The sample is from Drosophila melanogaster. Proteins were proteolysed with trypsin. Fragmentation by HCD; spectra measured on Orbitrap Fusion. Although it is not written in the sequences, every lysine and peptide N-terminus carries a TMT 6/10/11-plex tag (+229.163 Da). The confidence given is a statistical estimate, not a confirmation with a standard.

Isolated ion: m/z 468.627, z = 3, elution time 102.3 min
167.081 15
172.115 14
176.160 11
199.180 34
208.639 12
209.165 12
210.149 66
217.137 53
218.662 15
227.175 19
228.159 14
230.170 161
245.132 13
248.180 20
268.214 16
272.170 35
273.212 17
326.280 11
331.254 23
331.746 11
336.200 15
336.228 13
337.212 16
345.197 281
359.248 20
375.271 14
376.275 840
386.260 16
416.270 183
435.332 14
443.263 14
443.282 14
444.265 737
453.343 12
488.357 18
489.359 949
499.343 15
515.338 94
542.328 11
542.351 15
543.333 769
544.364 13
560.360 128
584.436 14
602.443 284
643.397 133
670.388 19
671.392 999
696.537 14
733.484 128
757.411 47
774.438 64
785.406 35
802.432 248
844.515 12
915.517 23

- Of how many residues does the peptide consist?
  It has 8 residues.

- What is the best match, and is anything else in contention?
  1. DVVQMLIK, 0.99

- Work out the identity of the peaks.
  376.275 (y1) | 489.359 (y2) | 602.443 (y3) | 733.484 (y4) | 345.197 (b1) | 444.265 (b2) | 543.333 (b3) | 671.392 (b4) | 802.432 (b5) | 915.517 (b6) | 359.248 (y1-NH3) | 584.436 (y3-H2O) | 844.515 (y5-NH3) | 785.406 (b5-NH3) | 416.270 (a2) | 515.338 (a3) | 643.397 (a4) | 774.438 (a5) | 199.180 (LI-CO internal) | 217.137 (ML-CO internal) | 227.175 (LI internal) | 245.132 (ML internal) | 230.170 (cleaved tag)

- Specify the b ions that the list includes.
  b1, b2, b3, b4, b5 and b6.

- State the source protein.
  Integrin-linked kinase (Ilk, Q9NHC7), residues 81 to 88.

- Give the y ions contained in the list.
  y1, y2, y3 and y4.